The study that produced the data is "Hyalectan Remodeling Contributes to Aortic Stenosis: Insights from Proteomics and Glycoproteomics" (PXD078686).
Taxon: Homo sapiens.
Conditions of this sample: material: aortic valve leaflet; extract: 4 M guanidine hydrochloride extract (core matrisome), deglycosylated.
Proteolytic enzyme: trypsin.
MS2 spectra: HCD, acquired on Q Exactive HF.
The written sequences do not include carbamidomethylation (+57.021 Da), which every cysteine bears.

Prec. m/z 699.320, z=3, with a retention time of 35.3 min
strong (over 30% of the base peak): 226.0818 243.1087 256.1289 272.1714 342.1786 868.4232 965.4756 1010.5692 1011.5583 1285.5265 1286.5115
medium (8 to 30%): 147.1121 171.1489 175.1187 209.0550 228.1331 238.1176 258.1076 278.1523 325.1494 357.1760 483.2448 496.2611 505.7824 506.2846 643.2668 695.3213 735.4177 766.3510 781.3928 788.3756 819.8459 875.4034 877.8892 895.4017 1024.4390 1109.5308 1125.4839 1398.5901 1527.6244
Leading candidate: NQVVQEICTEEACKEMK
Confidence: confident, 99%
Modifications: only the fixed ones; Elemental formula: C84H142N24O32S3; Matched intensity: 52%; Cleavages seen: 12 of 16; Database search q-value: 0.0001; From protein: Collagen alpha-6(VI) chain (COL6A6, A6NMZ7); Species: Homo sapiens
Labelled peaks: y1 at 147.1121 | b2-NH3 at 226.0818 | internal-QV at 228.1331 | b2 at 243.1087 | internal-QE at 258.1076 | y2 at 278.1523 | b3-NH3 at 325.1494 | b3 at 342.1786 | internal-VQE at 357.1760 | y10²⁺ at 643.2668 | y5 at 695.3213 | y6 at 766.3510 | y13-NH3²⁺ at 819.8459 | y14²⁺ at 877.8892 | y7 at 895.4017 | y8 at 1024.4390 | y9 at 1125.4839 | y10 at 1285.5265 | y11 at 1398.5901 | y12 at 1527.6244